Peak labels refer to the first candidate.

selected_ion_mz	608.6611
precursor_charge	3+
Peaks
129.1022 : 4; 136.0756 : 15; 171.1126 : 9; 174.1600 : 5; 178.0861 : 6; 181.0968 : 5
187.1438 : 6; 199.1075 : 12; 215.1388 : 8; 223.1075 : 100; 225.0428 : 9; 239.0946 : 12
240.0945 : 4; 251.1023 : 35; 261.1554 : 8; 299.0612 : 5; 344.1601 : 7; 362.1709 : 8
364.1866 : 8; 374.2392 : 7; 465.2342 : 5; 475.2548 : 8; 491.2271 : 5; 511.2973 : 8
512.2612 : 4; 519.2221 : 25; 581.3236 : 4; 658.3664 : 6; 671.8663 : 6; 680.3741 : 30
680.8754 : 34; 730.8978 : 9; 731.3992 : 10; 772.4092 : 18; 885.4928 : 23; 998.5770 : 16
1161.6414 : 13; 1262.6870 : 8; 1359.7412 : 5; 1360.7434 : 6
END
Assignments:
129.1022: y(1)-H2O
136.0756: Imm-Y
171.1126: TP-CO internal
181.0968: TP-H2O internal
187.1438: LT-CO internal
199.1075: TP internal
215.1388: LT internal
223.1075: a(2)
251.1023: b(2)
261.1554: y(2)
344.1601: PTY-H2O internal
362.1709: PTY internal
364.1866: b(3)
374.2392: y(3)
465.2342: b(4)
475.2548: YLTP internal
511.2973: y(4)
512.2612: INFH internal
581.3236: y(9)++
658.3664: y(5)
671.8663: y(11)-NH3++
680.3741: y(11)++
680.8754: y(11)++ isotope
730.8978: y(12)++
731.3992: y(12)++ isotope
772.4092: y(6)
885.4928: y(7)
998.5770: y(8)
1161.6414: y(9)
1262.6870: y(10)
1359.7412: y(11)
1360.7434: y(11) isotope
Top candidate: SYLTPTYLINFHLNK (confidence 99%)
Modifications: none
Elemental formula: C87H130N20O23
Calculated monoisotopic mass: 1822.9618 Da
Share of listed intensity explained: 86%
Cleavages seen: 12 of 14
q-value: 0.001
Protein match: MARVEL domain-containing protein (CPAR2_807950, G8BB22)
Neutral mass: 1822.961 Da
Order not fixed by the main ion series: S1-Y2, N14-K15

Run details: Biological source: Lodderomyces parapsilosis CDC317. Sample details: strain: CDC 317 (ATCC MYA-4646); material: biofilm-derived extracellular vesicles; medium: RPMI 1640; time: 48 h biofilm; setting: biofilm in roller bottles, 37 °C. Proteins were proteolysed with trypsin. Instrument used: Q Exactive.